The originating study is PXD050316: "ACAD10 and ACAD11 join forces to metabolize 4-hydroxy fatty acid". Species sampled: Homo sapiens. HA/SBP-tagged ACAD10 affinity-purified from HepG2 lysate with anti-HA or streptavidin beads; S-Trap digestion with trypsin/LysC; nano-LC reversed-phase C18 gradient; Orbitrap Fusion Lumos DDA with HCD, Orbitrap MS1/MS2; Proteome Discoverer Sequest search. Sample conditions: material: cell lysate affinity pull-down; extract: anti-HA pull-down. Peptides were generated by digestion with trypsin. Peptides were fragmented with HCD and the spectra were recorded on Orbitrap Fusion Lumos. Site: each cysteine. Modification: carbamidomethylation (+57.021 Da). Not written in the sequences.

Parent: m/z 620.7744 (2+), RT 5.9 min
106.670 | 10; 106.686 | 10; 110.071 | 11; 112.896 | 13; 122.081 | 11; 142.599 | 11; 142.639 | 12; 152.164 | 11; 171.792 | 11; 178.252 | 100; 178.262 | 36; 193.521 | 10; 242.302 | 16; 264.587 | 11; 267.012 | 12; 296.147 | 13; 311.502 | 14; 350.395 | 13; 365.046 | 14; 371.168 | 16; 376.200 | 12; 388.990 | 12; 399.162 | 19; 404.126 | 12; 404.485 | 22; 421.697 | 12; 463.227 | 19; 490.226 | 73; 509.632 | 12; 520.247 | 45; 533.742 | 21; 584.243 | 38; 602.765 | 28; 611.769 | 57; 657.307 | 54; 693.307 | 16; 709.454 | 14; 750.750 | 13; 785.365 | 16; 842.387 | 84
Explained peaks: y5 463.227 | y6 520.247 | y7 657.307 | y8 785.365 | y9 842.387 | y9^2 421.697 | y10^2 490.226 | y11^2 533.742 | b4 399.162 | b6 584.243 | a4 371.168 | precursor-H2O^2 611.769 | immonium H 110.071
Proposed peptides:
* SSSHGQHGSGSGR, very strong, 99%
Molecular formula: C46H73N21O20; Bond coverage: 7 of 12; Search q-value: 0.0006; Neutral mass: 1239.534 Da